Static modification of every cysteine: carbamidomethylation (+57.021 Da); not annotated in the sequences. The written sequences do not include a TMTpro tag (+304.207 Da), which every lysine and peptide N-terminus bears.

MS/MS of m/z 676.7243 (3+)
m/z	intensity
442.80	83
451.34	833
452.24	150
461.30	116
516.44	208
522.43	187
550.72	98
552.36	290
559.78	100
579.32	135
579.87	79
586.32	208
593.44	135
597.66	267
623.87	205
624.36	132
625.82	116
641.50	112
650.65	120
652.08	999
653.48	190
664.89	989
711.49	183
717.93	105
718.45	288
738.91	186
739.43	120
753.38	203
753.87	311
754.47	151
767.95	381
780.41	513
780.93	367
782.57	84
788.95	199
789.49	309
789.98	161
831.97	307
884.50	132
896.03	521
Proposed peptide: GVPVGGIFSGAETTK (0.90)
Calculated monoisotopic mass: 2027.1548 Da
Error: -1.9 ppm
Share of listed intensity explained: 35%
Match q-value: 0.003
From protein: Aminopeptidase Y (Arg, Lys, Leu preference) (KY5_4733c, A0A291QDH2)
Position in protein: 256-270
Peak identities: 451.34: y(1), 552.36: y(2), 653.48: y(3), 782.57: y(4), 461.30: b(2), 884.50: b(7), 442.80: b(7)^2, 516.44: b(8)^2, 559.78: b(9)^2, 623.87: b(11)^2, 738.91: b(13)^2, 789.49: b(14)^2, 753.38: b(6)-H2O, 780.41: b(14)-H2O^2, 452.24: y(1) isotope

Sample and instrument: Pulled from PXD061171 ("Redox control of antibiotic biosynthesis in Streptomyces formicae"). Organism(s): Streptomyces formicae. Sample conditions: material: whole-cell biomass; medium: SFM agar; time: 5 days growth. The proteins underwent trypsin digestion. Run on Orbitrap Eclipse, fragmented with CID. Low-resolution MS/MS; allow 0.5 m/z on fragment masses.